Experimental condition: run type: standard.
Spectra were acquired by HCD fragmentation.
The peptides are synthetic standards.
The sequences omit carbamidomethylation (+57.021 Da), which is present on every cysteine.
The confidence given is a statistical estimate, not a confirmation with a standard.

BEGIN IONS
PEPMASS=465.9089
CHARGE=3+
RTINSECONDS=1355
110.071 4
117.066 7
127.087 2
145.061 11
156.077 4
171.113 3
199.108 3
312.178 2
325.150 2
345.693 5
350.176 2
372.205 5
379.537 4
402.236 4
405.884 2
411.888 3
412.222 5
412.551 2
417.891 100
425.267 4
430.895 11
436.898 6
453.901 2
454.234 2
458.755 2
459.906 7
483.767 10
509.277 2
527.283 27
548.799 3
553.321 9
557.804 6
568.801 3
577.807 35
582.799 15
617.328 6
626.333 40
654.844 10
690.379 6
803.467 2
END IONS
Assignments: {"y10+++": 417.891, "y10++": 626.333, "y9++": 577.807, "y8++": 527.283, "b2": 145.061, "y11++": 654.844, "y7++": 483.767, "y4": 553.321, "parent-H2O+++": 459.906, "a2": 117.066, "y11+++": 436.898, "y10-H2O++": 617.328, "y5": 690.379, "y5++": 345.693, "y1": 156.077, "y6++": 402.236, "immonium H": 110.071, "y9-H2O++": 568.801, "int. PT-CO": 171.113, "int. PT": 199.108, "y6": 803.467, "y2": 312.178, "b4-H2O": 325.150}
Possible sequences:
#1 SGPTSYLHQIRH, confident, 99%
Theoretical neutral mass: 1394.7055 Da
Precursor mass error: -0.4 ppm
Bonds covered: 10 of 11
Measured neutral mass: 1394.705 Da